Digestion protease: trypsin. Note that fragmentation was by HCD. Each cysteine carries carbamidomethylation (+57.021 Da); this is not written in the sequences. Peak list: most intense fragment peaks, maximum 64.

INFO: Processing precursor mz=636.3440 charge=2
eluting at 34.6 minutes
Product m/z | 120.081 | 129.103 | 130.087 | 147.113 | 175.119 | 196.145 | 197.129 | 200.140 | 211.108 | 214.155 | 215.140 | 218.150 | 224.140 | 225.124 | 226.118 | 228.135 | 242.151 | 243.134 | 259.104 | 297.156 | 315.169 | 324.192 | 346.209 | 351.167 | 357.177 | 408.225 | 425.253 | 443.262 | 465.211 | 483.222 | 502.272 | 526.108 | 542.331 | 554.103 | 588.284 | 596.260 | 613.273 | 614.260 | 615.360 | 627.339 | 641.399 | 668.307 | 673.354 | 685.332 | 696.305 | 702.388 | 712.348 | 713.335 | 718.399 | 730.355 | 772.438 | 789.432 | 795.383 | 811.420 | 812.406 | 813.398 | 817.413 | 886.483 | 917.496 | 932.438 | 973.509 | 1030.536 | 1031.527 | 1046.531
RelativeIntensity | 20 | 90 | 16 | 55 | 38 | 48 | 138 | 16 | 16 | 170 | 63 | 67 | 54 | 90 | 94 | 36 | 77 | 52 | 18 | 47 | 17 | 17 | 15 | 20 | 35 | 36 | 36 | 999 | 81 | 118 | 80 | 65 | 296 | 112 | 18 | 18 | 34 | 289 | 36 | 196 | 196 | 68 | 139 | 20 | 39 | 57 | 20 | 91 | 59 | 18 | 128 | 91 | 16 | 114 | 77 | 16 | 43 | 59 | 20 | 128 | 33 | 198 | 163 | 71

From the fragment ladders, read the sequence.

The precursor has m/z 636.3440 and charge 2+, which gives a neutral mass of 1270.673 Da.

y-ion series, C-terminus onward, starting at 19.018 (water plus a proton):
y1 147.113: +128.095 = K
y2 218.150: +71.037 = A
y3 346.209: +128.059 = Q
y4 443.262: +97.053 = P
y5 542.331: +99.069 = V
y6 641.399: +99.068 = V
y7 772.438: +131.039 = M
y8 886.483: +114.045 = N
y9 973.509: +87.026 = S
y10 1030.536: +57.027 = G
Intact peptide (MH+) less the final y ion: 241.14 = a gap (could be L/I + Q, in either order)

b series, reading in from the N-terminus, initial value a proton (1.007):
b2 242.151: +241.144 = a gap (could be L/I + Q, in either order)
b(n) 730.355: +488.204 = an unassigned stretch

Sequence with mass gaps: <gap 241.144>GSNMVVPQAK.

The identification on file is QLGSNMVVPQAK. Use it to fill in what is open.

QL weighs 241.143, for the gap of 241.144.
Whole peptide: calculated 1270.670 Da, measured 1270.673.

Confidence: confident
Peak labels: 129.103 -> y1-18, 130.087 -> y1-17, 147.113 -> y1, 197.129 -> internal VP, 200.140 -> y2-18, 214.155 -> a2, 218.150 -> y2, 224.140 -> b2-18, 225.124 -> b2-17, 226.118 -> internal PQ, 242.151 -> b2, 259.104 -> internal GSN, 297.156 -> internal PQA, 346.209 -> y3, 425.253 -> y4-18, 443.262 -> y4, 483.222 -> b5-17, 542.331 -> y5, 613.273 -> b6-18, 614.260 -> b6-17, 627.339 -> parent-18^2, 641.399 -> y6, 712.348 -> b7-18, 713.335 -> b7-17, 730.355 -> b7, 772.438 -> y7, 811.420 -> b8-18, 886.483 -> y8, 973.509 -> y9, 1030.536 -> y10